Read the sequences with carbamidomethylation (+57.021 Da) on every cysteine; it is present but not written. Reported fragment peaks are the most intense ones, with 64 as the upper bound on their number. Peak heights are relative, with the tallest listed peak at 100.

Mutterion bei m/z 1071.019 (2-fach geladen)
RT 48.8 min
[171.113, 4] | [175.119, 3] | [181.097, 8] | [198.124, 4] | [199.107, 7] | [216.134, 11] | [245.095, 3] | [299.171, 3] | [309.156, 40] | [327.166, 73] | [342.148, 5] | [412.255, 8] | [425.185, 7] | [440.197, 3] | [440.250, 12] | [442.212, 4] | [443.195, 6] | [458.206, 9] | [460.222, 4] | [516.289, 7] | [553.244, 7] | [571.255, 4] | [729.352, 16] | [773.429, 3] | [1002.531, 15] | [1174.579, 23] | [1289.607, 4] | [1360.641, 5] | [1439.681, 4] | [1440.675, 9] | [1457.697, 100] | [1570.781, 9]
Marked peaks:
- 171.113: internal PT-CO
- 175.119: y1
- 181.097: internal PT-H2O
- 199.107: internal PT
- 245.095: b2
- 309.156: internal PTQ-H2O
- 327.166: internal PTQ
- 342.148: b3
- 425.185: b4-H2O
- 440.250: internal PTQI
- 443.195: b4
- 458.206: internal MPTQ
- 516.289: y4
- 553.244: b5-H2O
- 571.255: b5
- 729.352: y13 2+
- 773.429: y6
- 1002.531: y8
- 1174.579: y10
- 1289.607: y11
- 1360.641: y12
- 1439.681: y13-H2O
- 1440.675: y13-NH3
- 1457.697: y13
- 1570.781: y14
Hits:
1. (+42.01)-AMPTQIPADGDTQKENNIR	99%
Mods: acetylation on the N-terminus
Chemical formula: C88H145N27O33S
Intensity explained: 91%
Backbone bonds with an ion: 12 of 18
Protein's organism: Homo sapiens

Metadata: The sample under study is from Homo sapiens. Sample details: clinical group: histologically normal; time: adult; material: testis; extract: basic reversed-phase peptide fractionation; method: basic reversed-phase fractionation, LTQ Orbitrap Elite; fraction: 23. MS2 fragmentation method: HCD.